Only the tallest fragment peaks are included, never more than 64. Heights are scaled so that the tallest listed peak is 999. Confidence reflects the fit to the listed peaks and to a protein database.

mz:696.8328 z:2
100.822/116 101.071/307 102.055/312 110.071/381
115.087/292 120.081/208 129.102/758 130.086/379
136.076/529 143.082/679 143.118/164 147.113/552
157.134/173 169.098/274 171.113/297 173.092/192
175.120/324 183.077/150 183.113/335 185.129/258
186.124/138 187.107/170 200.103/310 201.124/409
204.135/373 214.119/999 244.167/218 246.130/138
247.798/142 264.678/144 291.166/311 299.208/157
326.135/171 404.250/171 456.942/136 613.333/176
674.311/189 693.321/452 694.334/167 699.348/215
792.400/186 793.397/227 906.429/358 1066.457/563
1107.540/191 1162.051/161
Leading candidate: AAALC(cam)NVC(cam)ELSGK
Reliability: confident, 99%
Formula: C56H97N17O20S2; Theoretical neutral mass: 1391.6537 Da; Matched intensity: 58%; Cleavages seen: 10 of 12; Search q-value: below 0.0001; Source protein: Trafficking protein particle complex subunit 11 (Trappc11, B2RXC1); Location: 158-170; Species: Mus musculus; Measured neutral mass: 1391.651 Da; Residues the ladder does not order: C8-E9
Matched peaks: {"147.11": "y1", "204.14": "y2", "291.17": "y3", "404.25": "y4", "693.32": "y6", "792.40": "y7", "906.43": "y8", "1066.46": "y9", "143.08": "b2", "214.12": "b3", "129.10": "y1-18", "130.09": "y1-17", "187.11": "y2-17", "115.09": "a2", "186.12": "a3", "157.13": "AL-28 internal", "183.11": "LS-18 internal", "185.13": "AL internal", "201.12": "LS internal", "102.06": "E immonium"}

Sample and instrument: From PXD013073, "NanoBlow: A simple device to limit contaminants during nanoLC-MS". This one is from Mus musculus. Recorded for this sample: material: brain tryptic digest; dose: 100 ng peptide injected. Proteins were digested with trypsin. Acquisition details: instrument Q Exactive, fragmentation HCD.